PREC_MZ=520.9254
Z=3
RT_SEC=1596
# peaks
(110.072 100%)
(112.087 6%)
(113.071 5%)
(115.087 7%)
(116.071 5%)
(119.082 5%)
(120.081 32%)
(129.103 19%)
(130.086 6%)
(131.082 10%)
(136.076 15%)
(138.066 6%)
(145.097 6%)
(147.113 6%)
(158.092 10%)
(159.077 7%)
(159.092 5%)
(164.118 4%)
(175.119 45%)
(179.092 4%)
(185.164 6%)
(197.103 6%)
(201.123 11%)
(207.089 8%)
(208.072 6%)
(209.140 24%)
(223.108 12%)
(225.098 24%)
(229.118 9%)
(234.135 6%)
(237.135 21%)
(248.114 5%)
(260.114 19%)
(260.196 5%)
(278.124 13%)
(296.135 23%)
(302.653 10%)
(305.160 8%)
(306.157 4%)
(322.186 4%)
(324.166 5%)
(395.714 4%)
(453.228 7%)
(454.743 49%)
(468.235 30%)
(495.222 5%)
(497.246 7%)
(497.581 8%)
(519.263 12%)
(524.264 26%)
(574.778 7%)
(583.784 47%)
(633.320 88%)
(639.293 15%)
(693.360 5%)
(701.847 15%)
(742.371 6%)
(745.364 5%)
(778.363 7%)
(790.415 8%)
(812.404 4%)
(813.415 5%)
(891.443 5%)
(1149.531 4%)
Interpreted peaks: 175.119 = y1 +R | 322.186 = y2 +F | 453.228 = y3 +M | 524.264 = y4 +A | 639.293 = y5 +D | 454.743 = y7++ +LR | 583.784 = y9++ +EE | 633.320 = y10++ +V | 701.847 = y11++ +H | 468.235 = y11+++ | 745.364 = y12++ +S | 497.246 = y12+++ | 159.077 = b2 +AS | 296.135 = b3 +H | 158.092 = y1-NH3 | 305.160 = y2-NH3 | 778.363 = y6-NH3 | 891.443 = y7-NH3 | 1149.531 = y9-NH3 | 574.778 = y9-H2O++ | 278.124 = b3-H2O | 131.082 = a2 | 197.103 = internal SH-CO | 201.123 = internal VE-CO | 207.089 = internal SH-H2O | 209.140 = internal HV-CO | 225.098 = internal SH | 229.118 = internal VE | 237.135 = internal HV | 306.157 = internal SHV-H2O | 324.166 = internal SHV | 495.222 = internal HVEE | 110.072 = immonium H | 112.087 = immonium R-NH3 | 120.081 = immonium F | 497.581 = y12+++ isotope
Peptide call: ASHVEELRDAMFR
Match confidence: near certain
Mods: none
Monoisotopic mass: 1559.7515 Da
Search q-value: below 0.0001
Protein: Glucose-6-phosphate isomerase (PGI, A7LKP5)
Position in protein: 66-78
Observed mass: 1559.754 Da

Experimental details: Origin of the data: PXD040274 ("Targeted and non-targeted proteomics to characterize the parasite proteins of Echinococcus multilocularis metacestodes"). The sample originates from Echinococcus multilocularis. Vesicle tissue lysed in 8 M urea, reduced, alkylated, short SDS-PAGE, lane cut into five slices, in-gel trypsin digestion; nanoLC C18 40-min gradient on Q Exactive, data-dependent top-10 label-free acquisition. Sample conditions: material: metacestode vesicle tissue; method: nanoLC C18, Q Exactive, data-dependent label-free. The enzyme used for digestion was trypsin. The technique used to fragment the peptides was HCD.